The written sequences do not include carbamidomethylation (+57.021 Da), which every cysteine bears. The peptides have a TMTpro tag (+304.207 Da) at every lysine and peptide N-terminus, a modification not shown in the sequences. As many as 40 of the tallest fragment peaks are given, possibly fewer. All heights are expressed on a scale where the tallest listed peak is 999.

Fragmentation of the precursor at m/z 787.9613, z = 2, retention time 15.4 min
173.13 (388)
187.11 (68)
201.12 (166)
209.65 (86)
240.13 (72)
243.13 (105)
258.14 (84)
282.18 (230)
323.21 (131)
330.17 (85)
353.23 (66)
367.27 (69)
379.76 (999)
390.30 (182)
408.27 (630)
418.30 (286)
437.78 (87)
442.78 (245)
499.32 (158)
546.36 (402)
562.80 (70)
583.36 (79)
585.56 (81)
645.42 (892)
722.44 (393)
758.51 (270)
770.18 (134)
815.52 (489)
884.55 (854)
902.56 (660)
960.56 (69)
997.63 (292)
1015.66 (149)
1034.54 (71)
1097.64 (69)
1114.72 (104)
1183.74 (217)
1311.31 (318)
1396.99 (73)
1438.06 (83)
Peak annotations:
* 187.11 = y2 +PA
* 418.30 = b1 +L
* 546.36 = b2 +Q
* 645.42 = b3 +V
* 758.51 = b4 +L
* 282.18 = y3-H2O
* 390.30 = a1
Candidates:
1. LQVLM(+15.99)AEGLLPA (confidence 40%)
Neutral mass: 1573.908 Da

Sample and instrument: Organism: Homo sapiens. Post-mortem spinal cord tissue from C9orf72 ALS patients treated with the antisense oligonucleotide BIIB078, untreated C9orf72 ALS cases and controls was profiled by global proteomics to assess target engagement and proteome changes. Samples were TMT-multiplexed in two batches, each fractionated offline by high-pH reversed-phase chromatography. Sample details: run type: fraction series; material: spinal cord tissue; extract: high-pH reversed-phase peptide fraction; fraction: 43. Digestion protease: trypsin. Which instrument and fragmentation? Orbitrap Astral and HCD.